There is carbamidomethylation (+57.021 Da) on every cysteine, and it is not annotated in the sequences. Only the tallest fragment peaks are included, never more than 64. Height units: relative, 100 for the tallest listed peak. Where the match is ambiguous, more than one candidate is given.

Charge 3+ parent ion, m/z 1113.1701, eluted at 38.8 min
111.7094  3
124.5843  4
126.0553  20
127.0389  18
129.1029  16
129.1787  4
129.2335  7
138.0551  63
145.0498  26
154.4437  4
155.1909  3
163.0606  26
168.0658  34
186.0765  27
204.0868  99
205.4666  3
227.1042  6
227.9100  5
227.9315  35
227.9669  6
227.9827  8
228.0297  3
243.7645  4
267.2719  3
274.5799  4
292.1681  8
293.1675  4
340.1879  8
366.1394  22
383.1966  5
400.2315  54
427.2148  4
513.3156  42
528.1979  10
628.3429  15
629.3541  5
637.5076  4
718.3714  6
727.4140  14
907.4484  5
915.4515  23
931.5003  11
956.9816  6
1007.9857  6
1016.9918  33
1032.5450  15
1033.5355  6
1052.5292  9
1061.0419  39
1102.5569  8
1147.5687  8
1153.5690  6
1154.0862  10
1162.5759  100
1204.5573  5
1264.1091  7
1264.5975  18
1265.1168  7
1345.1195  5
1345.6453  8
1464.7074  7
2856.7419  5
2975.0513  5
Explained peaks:
138.0551 → HexNAc fragment oxonium
168.0658 → HexNAc-2H2O oxonium
186.0765 → HexNAc-H2O oxonium
204.0868 → HexNAc oxonium
227.1042 → int. PE
292.1681 → b2
340.1879 → int. PEL
366.1394 → HexHexNAc oxonium
383.1966 → y3-17
400.2315 → y3
513.3156 → y4
528.1979 → Hex2HexNAc oxonium
628.3429 → y5
718.3714 → b6
727.4140 → y6
915.4515 → y17^2
931.5003 → y8
1032.5450 → y9
1061.0419 → Y0^2
1147.5687 → y10
1162.5759 → Y1^2
1264.1091 → Y2^2
1345.1195 → Y3^2
Likeliest peptide: YKPELSAAN(HexNAc2Hex5)DTGFVDIPQR
ID confidence: 0.90
Mods: an N-glycan of composition HexNAc2Hex5 on N9 | Chemical formula: C140H221N27O66 | Calculated mass: 3336.4767 Da | Share of listed intensity explained: 63% | Backbone bonds with an ion: 9 of 18

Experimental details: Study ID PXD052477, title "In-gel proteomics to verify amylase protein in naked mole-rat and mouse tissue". Organisms in this study: Mus musculus and Heterocephalus glaber. The sample: extract: in-gel tryptic digest. Peptides were produced with trypsin as the protease. The instrument in this experiment was Orbitrap Exploris 480; ions were fragmented by HCD.